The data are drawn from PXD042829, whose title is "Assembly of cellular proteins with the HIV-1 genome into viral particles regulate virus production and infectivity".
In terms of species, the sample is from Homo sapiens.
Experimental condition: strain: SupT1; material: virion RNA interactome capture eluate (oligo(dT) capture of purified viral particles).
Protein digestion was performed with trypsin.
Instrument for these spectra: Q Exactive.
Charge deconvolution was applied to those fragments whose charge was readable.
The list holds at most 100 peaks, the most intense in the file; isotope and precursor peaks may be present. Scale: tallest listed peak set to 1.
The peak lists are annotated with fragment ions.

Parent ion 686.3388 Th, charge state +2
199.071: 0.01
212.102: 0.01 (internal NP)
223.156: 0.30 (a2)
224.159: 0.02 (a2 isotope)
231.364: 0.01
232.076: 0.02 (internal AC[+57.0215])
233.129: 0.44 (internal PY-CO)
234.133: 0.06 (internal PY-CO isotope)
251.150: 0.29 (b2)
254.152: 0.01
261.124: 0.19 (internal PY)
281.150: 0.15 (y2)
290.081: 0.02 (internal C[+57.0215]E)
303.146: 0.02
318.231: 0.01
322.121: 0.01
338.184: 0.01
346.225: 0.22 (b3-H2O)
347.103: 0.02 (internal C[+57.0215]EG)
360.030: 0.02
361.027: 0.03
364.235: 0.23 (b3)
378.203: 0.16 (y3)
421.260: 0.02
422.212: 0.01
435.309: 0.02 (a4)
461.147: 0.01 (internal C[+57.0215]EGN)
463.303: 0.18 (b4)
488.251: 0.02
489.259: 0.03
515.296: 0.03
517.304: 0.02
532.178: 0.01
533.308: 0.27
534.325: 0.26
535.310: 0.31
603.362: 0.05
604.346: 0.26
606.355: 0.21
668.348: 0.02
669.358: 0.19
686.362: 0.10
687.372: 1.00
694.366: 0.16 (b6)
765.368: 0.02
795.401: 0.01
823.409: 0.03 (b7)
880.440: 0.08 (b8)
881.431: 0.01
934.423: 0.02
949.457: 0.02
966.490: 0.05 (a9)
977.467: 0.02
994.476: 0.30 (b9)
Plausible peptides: {"HIIVAC[+57.0215]EGNPYV": 0.99}
Modified residues: carbamidomethylation on C6
Chemical formula: C61H94N16O18S
Error: -1.6 ppm
Cleavages seen: 8 of 11
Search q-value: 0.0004
Organism: Bos taurus
Neutral mass: 1370.663 Da
Cleavage: one end was not made by the enzyme
Order not fixed by the main ion series: H1-I2, A5-C6, Y11-V12